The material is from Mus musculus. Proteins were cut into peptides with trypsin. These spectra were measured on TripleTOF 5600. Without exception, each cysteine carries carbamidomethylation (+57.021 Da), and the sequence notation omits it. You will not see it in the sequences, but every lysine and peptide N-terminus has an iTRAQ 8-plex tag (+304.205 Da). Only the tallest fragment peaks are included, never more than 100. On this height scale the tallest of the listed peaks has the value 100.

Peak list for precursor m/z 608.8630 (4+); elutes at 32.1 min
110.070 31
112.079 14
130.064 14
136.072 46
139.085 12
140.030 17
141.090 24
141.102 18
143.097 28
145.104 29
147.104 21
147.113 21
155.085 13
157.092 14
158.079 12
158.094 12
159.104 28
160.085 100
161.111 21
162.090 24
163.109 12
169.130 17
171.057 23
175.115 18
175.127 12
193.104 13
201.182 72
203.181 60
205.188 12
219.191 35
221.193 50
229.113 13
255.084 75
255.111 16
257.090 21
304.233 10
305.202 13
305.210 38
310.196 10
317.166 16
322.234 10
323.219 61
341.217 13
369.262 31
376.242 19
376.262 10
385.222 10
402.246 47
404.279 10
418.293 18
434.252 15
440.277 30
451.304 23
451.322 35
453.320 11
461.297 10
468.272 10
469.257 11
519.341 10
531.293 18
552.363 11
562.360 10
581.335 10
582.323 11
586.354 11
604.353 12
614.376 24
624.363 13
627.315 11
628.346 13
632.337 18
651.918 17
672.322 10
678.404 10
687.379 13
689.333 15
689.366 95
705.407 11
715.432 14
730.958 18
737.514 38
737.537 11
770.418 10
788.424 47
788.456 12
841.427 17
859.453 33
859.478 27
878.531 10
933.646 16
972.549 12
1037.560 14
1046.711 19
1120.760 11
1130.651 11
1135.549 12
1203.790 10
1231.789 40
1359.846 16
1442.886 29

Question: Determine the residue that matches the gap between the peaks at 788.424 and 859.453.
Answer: Difference 71.029, in line with alanine (A) (residue mass 71.037).

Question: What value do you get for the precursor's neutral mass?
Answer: 2431.423 Da, from (m/z − 1.00728) × 4.

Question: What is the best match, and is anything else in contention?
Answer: KPVLGQAGTLAVGTEGGLR, 99%

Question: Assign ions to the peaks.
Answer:
158.094 y1-NH3
305.210 intact tag
341.217 internal LAVG
369.262 b1^2
385.222 y4-NH3
402.246 y4
531.293 y5
552.363 b5^2
604.353 parent-H2O^4
632.337 y6
651.918 b7^2
672.322 y7-NH3
689.366 y7
730.958 b9^2
737.514 b1
770.418 y8-H2O
788.424 y8
859.453 y9
933.646 b3
972.549 y10
1046.711 b4
1231.789 b6
1359.846 b8
1442.886 b9-H2O

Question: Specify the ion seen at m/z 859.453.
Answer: The signal at m/z 859.453 corresponds to y9, namely the last 9 residues (AVGTEGGLR), charge 1+.

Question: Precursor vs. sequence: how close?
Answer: The m/z should be 608.8666 in theory, so the error is -5.9 ppm.

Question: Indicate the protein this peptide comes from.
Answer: Alpha-mannosidase 2C1 (Man2c1, Q91W89), residues 749 to 767.

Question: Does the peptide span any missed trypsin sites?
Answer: It has none.